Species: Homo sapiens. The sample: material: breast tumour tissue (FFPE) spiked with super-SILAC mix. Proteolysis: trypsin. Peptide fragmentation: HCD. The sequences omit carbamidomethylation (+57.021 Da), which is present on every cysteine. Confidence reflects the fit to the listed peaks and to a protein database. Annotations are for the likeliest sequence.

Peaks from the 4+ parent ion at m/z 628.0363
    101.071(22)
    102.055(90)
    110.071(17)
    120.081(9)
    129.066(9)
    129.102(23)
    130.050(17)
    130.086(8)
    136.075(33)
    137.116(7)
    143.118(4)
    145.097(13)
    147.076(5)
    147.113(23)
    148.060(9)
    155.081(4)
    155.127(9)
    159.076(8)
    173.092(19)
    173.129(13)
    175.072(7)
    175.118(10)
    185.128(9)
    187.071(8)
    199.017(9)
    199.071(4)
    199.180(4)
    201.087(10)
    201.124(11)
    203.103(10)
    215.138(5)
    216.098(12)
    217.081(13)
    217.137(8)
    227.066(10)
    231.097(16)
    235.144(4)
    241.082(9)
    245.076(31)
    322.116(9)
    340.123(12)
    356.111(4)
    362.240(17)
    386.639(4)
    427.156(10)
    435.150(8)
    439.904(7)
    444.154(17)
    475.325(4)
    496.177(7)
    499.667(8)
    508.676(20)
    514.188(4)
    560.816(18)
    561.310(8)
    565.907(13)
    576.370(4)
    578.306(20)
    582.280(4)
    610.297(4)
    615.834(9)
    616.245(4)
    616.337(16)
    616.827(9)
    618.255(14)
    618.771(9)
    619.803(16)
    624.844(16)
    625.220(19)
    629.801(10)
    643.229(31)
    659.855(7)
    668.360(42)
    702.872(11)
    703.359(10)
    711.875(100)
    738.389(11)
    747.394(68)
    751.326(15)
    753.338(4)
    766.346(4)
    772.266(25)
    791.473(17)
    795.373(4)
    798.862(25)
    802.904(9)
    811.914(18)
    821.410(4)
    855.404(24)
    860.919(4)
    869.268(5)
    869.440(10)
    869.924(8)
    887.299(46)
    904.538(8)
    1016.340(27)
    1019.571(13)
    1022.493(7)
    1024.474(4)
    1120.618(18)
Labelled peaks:
147.113  y1
362.240  y3
475.325  y4
576.370  y5
791.473  y7
904.538  y8
1019.571  y9
1120.618  y10
560.816  y10++
624.844  y11++
668.360  y12++
711.875  y13++
747.394  y14++
811.914  y15++
869.440  y16++
340.123  b3
427.156  b4
514.188  b5
643.229  b6
322.116  b6++
772.266  b7
386.639  b7++
887.299  b8
444.154  b8++
1016.340  b9
508.676  b9++
129.102  y1-H2O
130.086  y1-NH3
615.834  y11-H2O++
616.337  y11-NH3++
659.855  y12-NH3++
702.872  y13-H2O++
703.359  y13-NH3++
738.389  y14-H2O++
802.904  y15-H2O++
860.919  y16-NH3++
496.177  b5-H2O
625.220  b6-H2O
435.150  b8-H2O++
499.667  b9-H2O++
175.072  a2
159.076  int AS
173.092  int EA-CO
173.129  int LS-CO
199.071  int SE-H2O
201.087  int EA
201.124  int LS
215.138  int TI
216.098  int SQ
217.081  int SE
227.066  int ED-H2O
245.076  int ED
101.071  imm Q
102.055  imm E
110.071  imm H
Candidate: DSHSSEEDEASSQTDLSQTISKK - high, 99%
Mods: none
Theoretical neutral mass: 2508.1100 Da
Precursor error: +2.4 ppm
Share of listed intensity explained: 70%
Backbone bonds with an ion: 18 of 22
Taxon: Homo sapiens
Precursor neutral mass: 2508.116 Da